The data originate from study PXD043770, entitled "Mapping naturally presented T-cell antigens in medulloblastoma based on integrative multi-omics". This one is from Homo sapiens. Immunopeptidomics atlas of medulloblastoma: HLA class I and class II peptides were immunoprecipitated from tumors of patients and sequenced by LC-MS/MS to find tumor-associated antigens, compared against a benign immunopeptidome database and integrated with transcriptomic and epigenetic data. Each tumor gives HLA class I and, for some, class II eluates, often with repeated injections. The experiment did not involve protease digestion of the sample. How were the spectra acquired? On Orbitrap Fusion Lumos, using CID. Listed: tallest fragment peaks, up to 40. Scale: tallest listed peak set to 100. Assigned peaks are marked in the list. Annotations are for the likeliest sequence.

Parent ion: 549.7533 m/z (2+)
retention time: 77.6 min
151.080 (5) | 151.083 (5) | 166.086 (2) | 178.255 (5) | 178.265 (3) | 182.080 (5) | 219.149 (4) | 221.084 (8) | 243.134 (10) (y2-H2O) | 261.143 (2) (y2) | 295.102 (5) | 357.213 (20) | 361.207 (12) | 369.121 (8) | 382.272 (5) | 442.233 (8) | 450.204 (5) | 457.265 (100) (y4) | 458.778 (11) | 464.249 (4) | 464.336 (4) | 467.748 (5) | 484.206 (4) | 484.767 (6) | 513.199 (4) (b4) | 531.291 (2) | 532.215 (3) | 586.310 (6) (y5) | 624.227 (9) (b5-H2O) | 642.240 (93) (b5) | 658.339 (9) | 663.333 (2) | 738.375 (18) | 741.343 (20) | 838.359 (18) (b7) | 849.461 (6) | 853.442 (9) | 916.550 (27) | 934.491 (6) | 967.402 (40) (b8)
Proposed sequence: SYFDEPVEL (prob. 0.99)
Mass error: +0.3 ppm; Matched intensity: 55%; Bonds covered: 4 of 8; From protein: ADP-ribosylation factor GTPase-activating protein 3 (ARFGAP3, Q9NP61); Location: 355-363; Species: Homo sapiens; Order not fixed by the main ion series: S1-D4, P6-V7